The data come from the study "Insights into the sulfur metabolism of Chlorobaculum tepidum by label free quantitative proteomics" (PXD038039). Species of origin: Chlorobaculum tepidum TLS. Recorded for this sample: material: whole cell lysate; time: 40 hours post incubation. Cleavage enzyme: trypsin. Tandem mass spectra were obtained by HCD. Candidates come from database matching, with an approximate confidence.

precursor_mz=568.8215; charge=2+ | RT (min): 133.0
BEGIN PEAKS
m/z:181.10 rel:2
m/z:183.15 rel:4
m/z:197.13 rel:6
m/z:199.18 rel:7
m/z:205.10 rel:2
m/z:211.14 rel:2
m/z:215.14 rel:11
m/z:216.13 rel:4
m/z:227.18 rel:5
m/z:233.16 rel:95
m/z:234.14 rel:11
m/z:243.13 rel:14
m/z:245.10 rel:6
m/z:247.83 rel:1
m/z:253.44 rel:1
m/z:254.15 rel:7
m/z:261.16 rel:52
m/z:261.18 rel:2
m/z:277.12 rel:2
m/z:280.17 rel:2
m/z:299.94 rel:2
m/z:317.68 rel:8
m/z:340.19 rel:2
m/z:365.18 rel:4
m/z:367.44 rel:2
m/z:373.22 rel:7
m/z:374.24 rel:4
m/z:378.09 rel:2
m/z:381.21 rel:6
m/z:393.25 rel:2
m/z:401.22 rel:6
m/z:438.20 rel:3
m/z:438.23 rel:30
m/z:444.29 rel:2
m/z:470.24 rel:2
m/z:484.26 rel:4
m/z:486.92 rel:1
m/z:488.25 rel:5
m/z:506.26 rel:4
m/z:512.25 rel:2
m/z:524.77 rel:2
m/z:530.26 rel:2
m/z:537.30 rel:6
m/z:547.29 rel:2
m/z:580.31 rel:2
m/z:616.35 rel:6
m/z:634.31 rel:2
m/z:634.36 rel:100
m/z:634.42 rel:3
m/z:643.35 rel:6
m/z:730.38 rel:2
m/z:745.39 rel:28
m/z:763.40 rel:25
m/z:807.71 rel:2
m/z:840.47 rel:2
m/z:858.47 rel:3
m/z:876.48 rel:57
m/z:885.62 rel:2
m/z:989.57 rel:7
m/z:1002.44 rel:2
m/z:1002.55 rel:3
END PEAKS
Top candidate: FLIEPVGFSK, almost certain
Chemical formula: C56H85N11O14
Precursor error: +0.6 ppm
Protein: Alpha oxoglutarate ferredoxin oxidoreductase, alpha subunit (CT0163, Q8KG07)
Position in protein: 596-605
Organism: Chlorobaculum tepidum
Measured neutral mass: 1135.628 Da
Order not shown by the fragments: S9-K10
Peak labels: 234.14: y2; 381.21: y3; 438.23: y4; 537.30: y5; 634.36: y6; 317.68: y6(2+); 763.40: y7; 876.48: y8; 989.57: y9; 261.16: b2; 374.24: b3; 216.13: y2-H2O; 616.35: y6-H2O; 745.39: y7-H2O; 858.47: y8-H2O; 233.16: a2; 197.13: int PV; 199.18: int LI-CO; 205.10: int GF; 215.14: int IE-CO; 227.18: int LI; 243.13: int IE; 254.15: int PVG; 340.19: int IEP; 401.22: int PVGF; 488.25: int PVGFS